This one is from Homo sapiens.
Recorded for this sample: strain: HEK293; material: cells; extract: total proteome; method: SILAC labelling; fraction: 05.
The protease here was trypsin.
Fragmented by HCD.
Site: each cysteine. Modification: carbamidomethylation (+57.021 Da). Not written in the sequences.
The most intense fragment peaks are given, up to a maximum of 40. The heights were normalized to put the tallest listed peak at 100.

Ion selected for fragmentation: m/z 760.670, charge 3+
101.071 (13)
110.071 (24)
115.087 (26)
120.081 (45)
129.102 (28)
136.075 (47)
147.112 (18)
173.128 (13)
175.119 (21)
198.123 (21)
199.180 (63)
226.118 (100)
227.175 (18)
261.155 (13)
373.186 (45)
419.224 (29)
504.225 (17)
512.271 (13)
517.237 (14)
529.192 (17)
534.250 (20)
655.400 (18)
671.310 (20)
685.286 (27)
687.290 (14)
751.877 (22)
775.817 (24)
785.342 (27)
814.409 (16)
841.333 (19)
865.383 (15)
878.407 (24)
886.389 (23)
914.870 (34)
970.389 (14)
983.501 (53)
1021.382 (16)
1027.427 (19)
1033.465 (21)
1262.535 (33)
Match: IIPQFMCQGGDFTNHN(deam)GTGGK
Certainty: very likely, 90%
Lower-ranked matches: -
Mods: deamidation on N16 | Elemental formula: C97H146N28O32S2 | Intensity explained: 66% | Bonds covered: 11 of 20 | Source protein: Peptidyl-prolyl cis-trans isomerase E (PPIE, Q9UNP9) | Residues: 192-212 | Species: Homo sapiens | Order taken from the database: P3-Q4, C7-Q8, G9-D11, F12-N14, G17-T18
Peak labels: int. PQ at 226.118, a2 at 199.180, int. PQF at 373.186, imm F at 120.081, y17++ at 914.870, y13 at 1262.535, y5 at 419.224, y1-H2O at 129.102, y19+++ at 685.286, y15++ at 775.817, imm H at 110.071, int. PQ-CO at 198.123, y10 at 1033.465, y6 at 534.250, y7 at 671.310, y16++ at 841.333, y19++ at 1027.427, y1 at 147.112, b2 at 227.175, int. PQFM at 504.225, y18-NH3++ at 970.389, y10++ at 517.237, y14-NH3++ at 687.290, imm Q at 101.071, y3 at 261.155